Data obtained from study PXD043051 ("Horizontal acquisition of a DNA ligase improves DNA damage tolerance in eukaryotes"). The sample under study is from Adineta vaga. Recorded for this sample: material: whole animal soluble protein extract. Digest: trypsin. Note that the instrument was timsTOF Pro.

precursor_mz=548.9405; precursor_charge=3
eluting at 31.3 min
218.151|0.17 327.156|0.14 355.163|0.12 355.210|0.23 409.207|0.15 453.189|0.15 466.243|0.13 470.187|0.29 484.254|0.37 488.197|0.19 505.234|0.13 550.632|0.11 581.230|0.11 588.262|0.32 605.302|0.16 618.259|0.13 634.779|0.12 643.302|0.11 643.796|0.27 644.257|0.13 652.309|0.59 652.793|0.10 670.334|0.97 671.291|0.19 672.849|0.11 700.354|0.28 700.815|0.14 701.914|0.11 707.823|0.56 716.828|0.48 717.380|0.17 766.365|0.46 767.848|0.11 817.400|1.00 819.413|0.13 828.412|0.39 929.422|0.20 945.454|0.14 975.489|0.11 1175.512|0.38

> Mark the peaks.
218.151 = y2, 327.156 = y5-NH3++, 355.210 = y3, 409.207 = y6++, 453.189 = int. WEH, 466.243 = y4-H2O, 484.254 = y4, 488.197 = int. EKN[Deamidated]D, 588.262 = y9++, 643.302 = y10-H2O++, 643.796 = y10-NH3++, 652.309 = y10++, 670.334 = y5, 700.354 = b6, 707.823 = y11-H2O++, 716.828 = y11++, 766.365 = y12++, 817.400 = y6, 828.412 = b7, 945.454 = y7, 975.489 = b8, 1175.512 = y9

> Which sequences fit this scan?
LVEKN[Deamidated]DQFWEHAK (prob. 95%)

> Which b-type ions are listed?
b6, b7 and b8.

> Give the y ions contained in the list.
y2, y3, y4, y5, y6, y7, y9, y10, y11 and y12.

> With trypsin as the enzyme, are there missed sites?
Cleavage did not occur after K4; the total is 1.